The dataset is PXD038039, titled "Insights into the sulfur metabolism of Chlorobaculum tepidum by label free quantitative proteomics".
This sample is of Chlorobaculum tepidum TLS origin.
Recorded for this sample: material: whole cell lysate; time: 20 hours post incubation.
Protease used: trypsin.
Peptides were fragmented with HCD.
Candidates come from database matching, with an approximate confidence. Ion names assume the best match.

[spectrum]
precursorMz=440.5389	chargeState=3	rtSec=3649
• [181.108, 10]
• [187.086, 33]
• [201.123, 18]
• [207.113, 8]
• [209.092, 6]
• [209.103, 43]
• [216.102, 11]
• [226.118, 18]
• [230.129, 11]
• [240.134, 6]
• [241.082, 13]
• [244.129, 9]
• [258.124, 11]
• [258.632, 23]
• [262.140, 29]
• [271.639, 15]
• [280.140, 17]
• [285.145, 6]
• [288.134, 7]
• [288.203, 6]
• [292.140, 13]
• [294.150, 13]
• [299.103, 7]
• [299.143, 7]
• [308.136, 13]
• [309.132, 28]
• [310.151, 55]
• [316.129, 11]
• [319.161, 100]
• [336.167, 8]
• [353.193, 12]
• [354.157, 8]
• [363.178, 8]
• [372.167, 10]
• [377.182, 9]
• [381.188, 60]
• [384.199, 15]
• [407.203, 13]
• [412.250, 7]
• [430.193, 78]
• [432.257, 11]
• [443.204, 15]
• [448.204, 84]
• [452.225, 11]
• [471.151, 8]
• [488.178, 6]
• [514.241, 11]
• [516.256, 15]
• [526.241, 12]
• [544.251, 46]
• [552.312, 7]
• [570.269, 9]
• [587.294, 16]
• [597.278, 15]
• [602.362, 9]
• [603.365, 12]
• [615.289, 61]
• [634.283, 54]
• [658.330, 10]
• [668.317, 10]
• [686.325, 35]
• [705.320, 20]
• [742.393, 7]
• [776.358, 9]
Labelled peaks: 181.108 int. AH-CO | 209.103 int. AH | 230.129 int. AW-CO | 244.129 y2-H2O | 258.124 int. AW | 262.140 y2 | 280.140 int. AHA | 288.134 int. WE-CO | 292.140 b3-H2O | 299.143 b6-H2O(2+) | 309.132 y5-NH3(2+) | 310.151 b3 | 316.129 int. WE | 319.161 y3 | 353.193 a4 | 363.178 b4-H2O | 372.167 int. HAY | 377.182 int. AYAA | 381.188 b4 | 430.193 y4-H2O | 443.204 int. AHAY | 448.204 y4 | 488.178 int. WEGD | 516.256 a5 | 526.241 b5-H2O | 544.251 b5 | 587.294 a6 | 597.278 b6-H2O | 615.289 b6 | 634.283 y5 | 658.330 a7 | 668.317 b7-H2O | 686.325 b7 | 705.320 y6 | 776.358 y7
Possible sequences:
1. TAHAYAAWEGDK - 0.99
Elemental formula: C59H82N16O19
Theoretical neutral mass: 1318.5942 Da
Mass error: +0.5 ppm
Share of listed intensity explained: 74%
Bonds covered: 8 of 11
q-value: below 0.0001
Protein match: Magnesium-chelatase 38 kDa subunit (bchI, Q93SW1)
Protein positions: 333-344
Taxon: Chlorobaculum tepidum
Residues whose order the peaks leave open: T1-H3, D11-K12